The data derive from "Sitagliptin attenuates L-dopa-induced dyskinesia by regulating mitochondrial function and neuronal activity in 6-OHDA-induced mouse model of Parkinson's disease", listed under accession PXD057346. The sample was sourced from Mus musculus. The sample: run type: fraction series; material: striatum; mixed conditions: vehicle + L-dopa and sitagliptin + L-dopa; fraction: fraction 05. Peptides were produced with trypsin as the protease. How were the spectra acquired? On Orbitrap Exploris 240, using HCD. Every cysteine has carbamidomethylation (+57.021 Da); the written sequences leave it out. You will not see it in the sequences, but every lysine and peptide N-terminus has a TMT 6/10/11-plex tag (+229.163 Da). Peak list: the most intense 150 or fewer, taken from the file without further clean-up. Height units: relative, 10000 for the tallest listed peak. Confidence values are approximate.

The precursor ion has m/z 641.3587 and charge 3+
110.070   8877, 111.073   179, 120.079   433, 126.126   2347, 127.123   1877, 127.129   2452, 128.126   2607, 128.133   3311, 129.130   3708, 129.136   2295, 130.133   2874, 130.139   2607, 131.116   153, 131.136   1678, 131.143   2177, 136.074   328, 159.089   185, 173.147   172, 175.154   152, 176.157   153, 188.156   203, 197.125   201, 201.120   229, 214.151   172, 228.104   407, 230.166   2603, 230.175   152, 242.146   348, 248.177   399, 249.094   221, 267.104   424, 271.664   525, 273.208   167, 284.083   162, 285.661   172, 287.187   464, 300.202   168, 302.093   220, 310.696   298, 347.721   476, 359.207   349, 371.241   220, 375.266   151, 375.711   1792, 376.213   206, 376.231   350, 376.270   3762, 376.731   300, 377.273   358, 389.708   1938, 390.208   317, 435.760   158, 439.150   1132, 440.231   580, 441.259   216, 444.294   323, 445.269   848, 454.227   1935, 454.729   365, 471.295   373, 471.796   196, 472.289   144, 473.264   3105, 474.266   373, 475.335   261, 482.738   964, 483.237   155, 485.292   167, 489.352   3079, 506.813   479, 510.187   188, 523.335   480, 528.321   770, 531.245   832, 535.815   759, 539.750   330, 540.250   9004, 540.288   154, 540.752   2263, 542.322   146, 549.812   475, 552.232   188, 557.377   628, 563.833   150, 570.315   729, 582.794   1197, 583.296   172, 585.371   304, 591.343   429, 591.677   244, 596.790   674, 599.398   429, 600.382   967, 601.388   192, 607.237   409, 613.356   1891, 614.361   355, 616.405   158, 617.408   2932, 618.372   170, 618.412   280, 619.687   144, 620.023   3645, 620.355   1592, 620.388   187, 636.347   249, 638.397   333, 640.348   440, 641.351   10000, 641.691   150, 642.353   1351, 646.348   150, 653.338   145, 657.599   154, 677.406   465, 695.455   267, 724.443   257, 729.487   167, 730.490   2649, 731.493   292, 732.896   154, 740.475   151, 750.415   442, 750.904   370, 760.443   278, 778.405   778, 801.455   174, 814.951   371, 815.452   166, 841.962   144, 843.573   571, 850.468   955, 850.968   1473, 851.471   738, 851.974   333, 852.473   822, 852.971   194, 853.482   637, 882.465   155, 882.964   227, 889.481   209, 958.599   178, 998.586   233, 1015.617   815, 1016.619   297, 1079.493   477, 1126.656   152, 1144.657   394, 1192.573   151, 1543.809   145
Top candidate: GWPAHEGDILQIK 99%
Modifications: only the fixed ones
Chemical formula: C83[13C]8H142N20[15N]2O23
Theoretical neutral mass: 1921.0827 Da
Error: -14.8 ppm
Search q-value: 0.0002
Observed mass: 1921.054 Da
Residues whose order the peaks leave open: A4-H5
Explained peaks: 540.250 (b8++) | 110.070 (H immonium) | 376.270 (y1) | 129.130 (tag reporter) | 128.133 (tag reporter) | 473.264 (b2) | 489.352 (y2) | 617.408 (y3) | 130.133 (tag reporter) | 730.490 (y4) | 128.126 (tag reporter) | 130.139 (tag reporter) | 230.166 (tag ion) | 127.129 (tag reporter) | 126.126 (tag reporter) | 129.136 (tag reporter) | 540.752 (b8++ 13C) | 131.143 (tag reporter) | 389.708 (b5++) | 454.227 (b6++) | 127.123 (tag reporter) | 131.136 (tag reporter) | 439.150 (HEGD internal) | 600.382 (y3-NH3) | 482.738 (b7++) | 445.269 (a2) | 531.245 (b8-H2O++) | 1015.617 (y7) | 778.405 (b5) | 570.315 (b3) | 596.790 (b9++) | 843.573 (y5) | 1079.493 (b8) | 287.187 (b1) | 750.415 (a5) | 599.398 (y3-H2O) | 267.104 (HE internal) | 607.237 (PAHEGD internal) | 1144.657 (y8) | 471.295 (y6-NH3++) | 474.266 (b2 13C) | 454.729 (b6++ 13C) | 377.273 (y1 13C) | 242.146 (LQ internal) | 390.208 (b5++ 13C) | 1016.619 (y7 13C) | 731.493 (y4 13C) | 618.412 (y3 13C) | 998.586 (y7-NH3) | 249.094 (HE-H2O internal) | 302.093 (EGD internal) | 471.796 (y6-NH3++ 13C) | 601.388 (y3-NH3 13C) | 159.089 (W immonium) | 111.073 (H immonium 13C) | 958.599 (y6) | 214.151 (LQ-CO internal) | 284.083 (EGD-H2O internal) | 483.237 (b7++ 13C) | 1126.656 (y8-H2O) | 1192.573 (b9) | 563.833 (y8-H2O++) | 542.322 (a3) | 653.338 (b10++)